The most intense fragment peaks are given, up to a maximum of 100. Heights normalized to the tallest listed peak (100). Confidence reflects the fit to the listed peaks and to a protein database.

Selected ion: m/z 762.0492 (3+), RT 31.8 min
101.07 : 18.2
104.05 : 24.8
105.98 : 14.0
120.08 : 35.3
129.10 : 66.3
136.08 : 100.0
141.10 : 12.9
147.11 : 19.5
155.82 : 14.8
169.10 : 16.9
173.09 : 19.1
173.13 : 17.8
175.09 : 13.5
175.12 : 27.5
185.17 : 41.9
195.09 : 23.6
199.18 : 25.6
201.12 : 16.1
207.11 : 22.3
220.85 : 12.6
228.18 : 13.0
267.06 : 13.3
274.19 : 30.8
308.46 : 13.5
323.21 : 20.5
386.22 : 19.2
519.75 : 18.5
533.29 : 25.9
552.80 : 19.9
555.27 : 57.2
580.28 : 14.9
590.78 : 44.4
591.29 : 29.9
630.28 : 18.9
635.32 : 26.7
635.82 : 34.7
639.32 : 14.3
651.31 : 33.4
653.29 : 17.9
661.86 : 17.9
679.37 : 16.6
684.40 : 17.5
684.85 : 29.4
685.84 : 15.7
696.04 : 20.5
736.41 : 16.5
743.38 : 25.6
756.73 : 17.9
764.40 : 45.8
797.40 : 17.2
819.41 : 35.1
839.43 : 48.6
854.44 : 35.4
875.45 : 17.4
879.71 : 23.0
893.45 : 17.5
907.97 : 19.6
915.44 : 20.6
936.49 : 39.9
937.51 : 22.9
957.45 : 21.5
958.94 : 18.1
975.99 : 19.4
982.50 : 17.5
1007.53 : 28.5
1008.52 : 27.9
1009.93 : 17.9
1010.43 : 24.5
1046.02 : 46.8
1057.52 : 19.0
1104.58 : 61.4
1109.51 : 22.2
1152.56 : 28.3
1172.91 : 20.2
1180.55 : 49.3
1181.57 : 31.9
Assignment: GHYTRFEFAAPATAIAEFER
Confidence in the match: 0.99
Mods: none
Elemental formula: C105H150N28O30
Share of listed intensity explained: 33%
Backbone bonds with an ion: 10 of 19
From protein: Small ribosomal subunit protein bS6 (rpsF, A0A4P6HLX1)
Residues: 58-77
Neutral mass: 2283.126 Da
Peak annotations:
- y1, 175.12
- y4, 580.28
- y5, 651.31
- y6, 764.40
- y8, 936.49
- y9, 1007.53
- y10, 1104.58
- y10 2+, 552.80
- b2, 195.09
- b8 2+, 519.75
- b9, 1109.51
- b9 2+, 555.27
- b10, 1180.55
- b10 2+, 590.78
- b11 2+, 639.32
- a10, 1152.56
- imm. F, 120.08
- imm. Y, 136.08

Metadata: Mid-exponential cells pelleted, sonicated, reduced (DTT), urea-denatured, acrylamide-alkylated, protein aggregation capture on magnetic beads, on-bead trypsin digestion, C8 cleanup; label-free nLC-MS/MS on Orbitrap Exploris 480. The sample: material: cells; genotype: wild type; treatment: electron donor: ethanol; dose: 20 mM; medium: sulfate basal medium with cobalt and vitamin B12; time: mid-exponential phase. The digest was prepared with trypsin. MS2 spectra: HCD, acquired on Orbitrap Exploris 480.